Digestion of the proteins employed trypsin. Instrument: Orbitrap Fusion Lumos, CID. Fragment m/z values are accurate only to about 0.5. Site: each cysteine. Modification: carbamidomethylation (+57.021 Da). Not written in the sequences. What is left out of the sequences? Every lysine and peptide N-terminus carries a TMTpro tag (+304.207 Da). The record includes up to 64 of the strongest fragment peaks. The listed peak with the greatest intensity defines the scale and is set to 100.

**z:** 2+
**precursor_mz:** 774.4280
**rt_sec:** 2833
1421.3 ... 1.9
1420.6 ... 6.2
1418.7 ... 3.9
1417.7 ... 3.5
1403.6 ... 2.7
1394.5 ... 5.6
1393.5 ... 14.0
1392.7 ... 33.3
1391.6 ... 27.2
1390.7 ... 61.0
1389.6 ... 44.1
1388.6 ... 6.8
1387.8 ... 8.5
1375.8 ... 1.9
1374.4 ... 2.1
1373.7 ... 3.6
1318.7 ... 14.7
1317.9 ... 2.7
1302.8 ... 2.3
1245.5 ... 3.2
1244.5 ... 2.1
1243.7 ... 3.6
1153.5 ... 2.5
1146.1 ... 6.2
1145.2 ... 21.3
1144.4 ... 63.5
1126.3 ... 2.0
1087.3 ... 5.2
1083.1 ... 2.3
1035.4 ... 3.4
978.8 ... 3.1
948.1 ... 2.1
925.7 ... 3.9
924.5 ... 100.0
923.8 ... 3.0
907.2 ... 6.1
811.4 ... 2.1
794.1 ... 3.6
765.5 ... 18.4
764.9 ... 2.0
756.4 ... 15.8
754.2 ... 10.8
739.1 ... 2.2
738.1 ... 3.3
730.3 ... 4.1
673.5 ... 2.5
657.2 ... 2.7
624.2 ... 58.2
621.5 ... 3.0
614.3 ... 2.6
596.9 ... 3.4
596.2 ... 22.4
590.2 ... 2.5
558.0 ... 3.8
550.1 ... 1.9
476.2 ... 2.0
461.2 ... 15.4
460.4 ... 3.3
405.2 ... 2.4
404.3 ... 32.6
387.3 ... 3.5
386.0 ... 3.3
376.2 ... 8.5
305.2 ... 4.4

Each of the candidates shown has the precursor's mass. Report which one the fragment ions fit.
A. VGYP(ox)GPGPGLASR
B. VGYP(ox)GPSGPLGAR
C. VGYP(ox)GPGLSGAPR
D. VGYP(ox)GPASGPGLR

It's B: VGYP(ox)GPSGPLGAR.

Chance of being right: 90%
Peak assignments:
ion	m/z
a(1)	376.2
b(1)	404.3
b(1) isotope	405.2
b(2)	461.2
a(3)	596.2
b(3)	624.2
y(7)	657.2
y(8)	754.2
p-H2O++	765.5
y(9)	811.4
y(10)-NH3	907.2
y(10)	924.5
b(8)	1035.4
y(11)	1087.3
y(12)-H2O	1126.3
y(12)	1144.4
b(10)	1245.5
b(12)	1373.7